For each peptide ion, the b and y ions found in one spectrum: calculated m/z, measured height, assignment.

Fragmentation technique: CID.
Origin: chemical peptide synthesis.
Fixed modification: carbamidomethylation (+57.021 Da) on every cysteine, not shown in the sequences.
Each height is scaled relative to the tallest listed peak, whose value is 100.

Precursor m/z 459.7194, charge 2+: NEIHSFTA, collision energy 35
191.103 [22] "y2" | 244.093 [19] "b2" | 291.138 [1] "b5(2+)" | 338.171 [1] "y3" | 338.177 [1] "y6(2+)" |
357.177 [6] "b3" | 364.672 [2] "b6(2+)" | 402.698 [4] "y7(2+)" | 415.196 [100] "b7(2+)" | 425.203 [8] "y4" |
494.236 [8] "b4" | 562.262 [11] "y5" | 581.268 [6] "b5" | 675.346 [54] "y6" | 728.336 [40] "b6" |
804.389 [4] "y7" | 829.384 [27] "b7"

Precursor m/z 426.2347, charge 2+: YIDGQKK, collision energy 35
147.113 [4] "y1" | 275.208 [1] "y2" | 277.155 [28] "b2" | 288.161 [6] "y5(2+)" | 344.703 [3] "y6(2+)" |
353.182 [4] "b6(2+)" | 403.266 [15] "y3" | 449.203 [2] "b4" | 460.288 [2] "y4" | 575.315 [100] "y5" |
577.262 [3] "b5" | 688.399 [7] "y6" | 705.357 [6] "b6"

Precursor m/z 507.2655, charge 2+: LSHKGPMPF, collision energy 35
166.086 [1] "y1" | 201.123 [2] "b2" | 263.139 [46] "y2" | 310.679 [1] "b6(2+)" | 338.182 [5] "b3" |
376.200 [1] "b7(2+)" | 394.180 [1] "y3" | 407.207 [100] "y7(2+)" | 424.726 [17] "b8(2+)" | 450.723 [31] "y8(2+)" |
466.277 [6] "b4" | 491.232 [2] "y4" | 523.299 [1] "b5" | 548.254 [6] "y5" | 620.352 [1] "b6" |
676.349 [12] "y6" | 751.392 [53] "b7" | 813.408 [8] "y7" | 848.445 [1] "b8" | 900.440 [1] "y8"

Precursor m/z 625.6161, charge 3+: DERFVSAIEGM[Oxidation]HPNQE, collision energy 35
201.093 [11] "b3(2+)" | 245.077 [6] "b2" | 276.119 [7] "y2" | 324.161 [1] "b5(2+)" | 367.677 [1] "b6(2+)" |
386.158 [2] "y6(2+)" | 390.162 [4] "y3" | 401.178 [3] "b3" | 403.196 [11] "b7(2+)" | 414.669 [7] "y7(2+)" |
459.738 [29] "b8(2+)" | 479.190 [11] "y8(2+)" | 487.215 [12] "y4" | 524.259 [26] "b9(2+)" | 535.732 [7] "y9(2+)" |
548.246 [3] "b4" | 552.770 [26] "b10(2+)" | 571.251 [11] "y10(2+)" | 614.767 [12] "y11(2+)" | 647.315 [9] "b5" |
664.301 [1] "y12(2+)" | 694.817 [28] "b12(2+)" | 734.347 [7] "b6" | 743.343 [8] "b13(2+)" | 771.309 [8] "y6" |
800.365 [30] "b14(2+)" | 805.384 [30] "b7" | 815.886 [18] "y14(2+)" | 828.331 [23] "y7" | 864.394 [100] "b15(2+)" |
918.468 [18] "b8" | 957.373 [20] "y8" | 1047.510 [4] "b9" | 1070.457 [1] "y9" | 1104.532 [2] "b10" |
1228.526 [1] "y11"